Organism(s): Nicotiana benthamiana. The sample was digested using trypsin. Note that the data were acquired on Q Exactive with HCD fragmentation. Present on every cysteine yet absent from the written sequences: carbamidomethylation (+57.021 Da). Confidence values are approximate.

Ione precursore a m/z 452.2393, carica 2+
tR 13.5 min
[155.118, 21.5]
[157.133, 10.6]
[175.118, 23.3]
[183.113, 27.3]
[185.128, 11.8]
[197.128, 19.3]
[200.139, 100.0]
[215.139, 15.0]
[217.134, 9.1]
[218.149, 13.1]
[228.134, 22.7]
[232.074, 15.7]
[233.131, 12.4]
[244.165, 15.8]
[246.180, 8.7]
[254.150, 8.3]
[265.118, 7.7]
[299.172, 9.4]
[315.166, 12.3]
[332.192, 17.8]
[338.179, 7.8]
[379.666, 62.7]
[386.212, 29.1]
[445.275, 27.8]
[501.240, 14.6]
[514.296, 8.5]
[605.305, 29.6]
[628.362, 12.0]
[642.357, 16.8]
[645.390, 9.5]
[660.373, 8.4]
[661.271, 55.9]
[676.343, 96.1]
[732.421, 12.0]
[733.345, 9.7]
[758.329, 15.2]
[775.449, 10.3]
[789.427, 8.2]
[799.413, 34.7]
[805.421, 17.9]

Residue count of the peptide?
The peptide has 8 residues.

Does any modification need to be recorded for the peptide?
No, none to report.

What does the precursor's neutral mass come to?
902.464 Da. Working: subtract the proton mass 1.00728 from the m/z, then multiply by 2.

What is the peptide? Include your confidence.
NLACLNAK
Conf.: firm, 99%

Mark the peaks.
a2 at 200.139, y2 at 218.149, b2 at 228.134, b3 at 299.172, y3-NH3 at 315.166, y3 at 332.192, y4 at 445.275, y5 at 605.305, y6 at 676.343, y7 at 789.427